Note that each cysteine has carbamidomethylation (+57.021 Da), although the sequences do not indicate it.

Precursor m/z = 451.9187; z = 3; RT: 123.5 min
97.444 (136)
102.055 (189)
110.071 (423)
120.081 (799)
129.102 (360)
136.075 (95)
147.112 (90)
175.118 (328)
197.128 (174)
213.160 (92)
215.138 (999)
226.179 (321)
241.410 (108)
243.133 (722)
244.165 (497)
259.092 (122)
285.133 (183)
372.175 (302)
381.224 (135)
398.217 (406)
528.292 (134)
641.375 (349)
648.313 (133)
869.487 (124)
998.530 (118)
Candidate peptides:
- LEIEEVLFHPK - 99%
Modified residues: none | Chemical formula: C64H100N14O18 | Explained intensity: 82% | Cleavages seen: 8 of 10 | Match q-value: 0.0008
What each peak is:
102.055,immonium E
110.071,immonium H
120.081,immonium F
129.102,y1-H2O
147.112,y1
213.160,internal VL
215.138,a2
243.133,b2
244.165,y2
259.092,internal EE
285.133,internal FH
372.175,internal EIE
381.224,y3
398.217,internal LFH
528.292,y4
641.375,y5
869.487,y7
998.530,y8

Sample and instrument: Digest: trypsin. MS/MS acquired on Q Exactive Plus.